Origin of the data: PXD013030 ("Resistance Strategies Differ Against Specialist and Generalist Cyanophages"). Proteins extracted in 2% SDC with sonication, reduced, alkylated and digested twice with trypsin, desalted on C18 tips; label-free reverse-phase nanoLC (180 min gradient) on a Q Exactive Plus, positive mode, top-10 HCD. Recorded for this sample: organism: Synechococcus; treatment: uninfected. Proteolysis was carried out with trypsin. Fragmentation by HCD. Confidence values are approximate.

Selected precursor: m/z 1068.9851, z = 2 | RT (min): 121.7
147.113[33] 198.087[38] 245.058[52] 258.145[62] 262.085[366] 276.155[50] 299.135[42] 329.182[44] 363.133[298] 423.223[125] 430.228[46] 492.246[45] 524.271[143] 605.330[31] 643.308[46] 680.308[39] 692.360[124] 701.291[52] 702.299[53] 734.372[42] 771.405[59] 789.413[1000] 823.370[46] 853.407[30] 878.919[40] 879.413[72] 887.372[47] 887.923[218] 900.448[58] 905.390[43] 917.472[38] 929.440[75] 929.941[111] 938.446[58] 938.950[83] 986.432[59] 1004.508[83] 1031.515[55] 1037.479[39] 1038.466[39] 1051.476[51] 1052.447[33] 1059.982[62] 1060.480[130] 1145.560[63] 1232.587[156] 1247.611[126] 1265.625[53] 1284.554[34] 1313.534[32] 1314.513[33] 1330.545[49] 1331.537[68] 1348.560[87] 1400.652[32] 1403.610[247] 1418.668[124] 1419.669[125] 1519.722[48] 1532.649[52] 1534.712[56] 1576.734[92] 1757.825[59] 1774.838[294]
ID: SAVAYLEPHMETAEGESTSK
Confidence: high, 90%
Could also be: nothing close
Modifications: none
Calculated monoisotopic mass: 2135.9681 Da
Precursor mass error: -5.8 ppm
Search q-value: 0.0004
Order taken from the database: S1-V3, P8-M10, E11-A13, E14-S19
Explained peaks:
147.113[33](y1) 198.087[38](unassigned) 245.058[52](unassigned) 258.145[62](b3) 262.085[366](unassigned) 276.155[50](unassigned) 299.135[42](unassigned) 329.182[44](b4) 363.133[298](unassigned) 423.223[125](unassigned) 430.228[46](unassigned) 492.246[45](b5) 524.271[143](unassigned) 605.330[31](b6) 643.308[46](unassigned) 680.308[39](unassigned) 692.360[124](unassigned) 701.291[52](unassigned) 702.299[53](unassigned) 734.372[42](b7) 771.405[59](unassigned) 789.413[1000](unassigned) 823.370[46](y15^2) 853.407[30](unassigned) 878.919[40](unassigned) 879.413[72](unassigned) 887.372[47](unassigned) 887.923[218](unassigned) 900.448[58](unassigned) 905.390[43](unassigned) 917.472[38](unassigned) 929.440[75](unassigned) 929.941[111](unassigned) 938.446[58](unassigned) 938.950[83](unassigned) 986.432[59](unassigned) 1004.508[83](unassigned) 1031.515[55](unassigned) 1037.479[39](unassigned) 1038.466[39](y10) 1051.476[51](unassigned) 1052.447[33](unassigned) 1059.982[62](prec-H2O^2) 1060.480[130](prec-NH3^2) 1145.560[63](unassigned) 1232.587[156](unassigned) 1247.611[126](unassigned) 1265.625[53](unassigned) 1284.554[34](unassigned) 1313.534[32](unassigned) 1314.513[33](unassigned) 1330.545[49](unassigned) 1331.537[68](unassigned) 1348.560[87](unassigned) 1400.652[32](b13) 1403.610[247](y13) 1418.668[124](unassigned) 1419.669[125](unassigned) 1519.722[48](unassigned) 1532.649[52](y14) 1534.712[56](unassigned) 1576.734[92](unassigned) 1757.825[59](unassigned) 1774.838[294](unassigned)